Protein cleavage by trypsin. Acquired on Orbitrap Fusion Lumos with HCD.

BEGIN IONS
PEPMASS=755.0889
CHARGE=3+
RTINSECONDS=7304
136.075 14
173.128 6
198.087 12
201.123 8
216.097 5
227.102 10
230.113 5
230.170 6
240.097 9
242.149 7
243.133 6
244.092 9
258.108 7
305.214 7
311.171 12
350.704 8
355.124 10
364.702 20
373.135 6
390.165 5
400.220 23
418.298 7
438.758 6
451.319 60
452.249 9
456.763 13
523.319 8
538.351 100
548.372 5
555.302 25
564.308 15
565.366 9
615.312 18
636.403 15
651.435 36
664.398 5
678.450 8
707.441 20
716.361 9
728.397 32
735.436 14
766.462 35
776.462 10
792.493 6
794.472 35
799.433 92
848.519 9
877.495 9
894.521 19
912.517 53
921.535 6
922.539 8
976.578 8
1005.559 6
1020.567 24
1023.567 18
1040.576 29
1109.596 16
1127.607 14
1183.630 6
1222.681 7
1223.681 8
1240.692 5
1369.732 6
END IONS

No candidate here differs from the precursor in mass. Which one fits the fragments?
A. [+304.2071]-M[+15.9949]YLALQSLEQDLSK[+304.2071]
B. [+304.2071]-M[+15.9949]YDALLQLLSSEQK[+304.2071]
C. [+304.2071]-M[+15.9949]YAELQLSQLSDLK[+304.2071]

Candidate A.

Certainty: high
Fragment ions:
- 451.319: y1
- 538.351: y2
- 651.435: y3
- 766.462: y4
- 894.521: y5
- 1023.567: y6
- 1223.681: y8
- 452.249: b1
- 615.312: b2
- 728.397: b3
- 799.433: b4
- 912.517: b5
- 1040.576: b6
- 1127.607: b7
- 1240.692: b8
- 1369.732: b9
- 877.495: y5-NH3
- 438.758: y5-H2O 2+
- 1005.559: y6-H2O
- 664.398: b3-CH4SO
- 735.436: b4-CH4SO
- 848.519: b5-CH4SO
- 976.578: b6-CH4SO
- 1109.596: b7-H2O
- 1222.681: b8-H2O
- 173.128: SL-CO internal
- 198.087: QS-H2O internal
- 201.123: SL internal
- 216.097: QS internal
- 230.113: EQ-CO internal
- 240.097: EQ-H2O internal
- 242.149: LQ internal
- 243.133: LE internal
- 244.092: QD internal
- 258.108: EQ internal
- 355.124: EQD-H2O internal
- 373.135: EQD internal
- 400.220: ALQS internal
- 136.075: imm(Y)
- 305.214: intact tag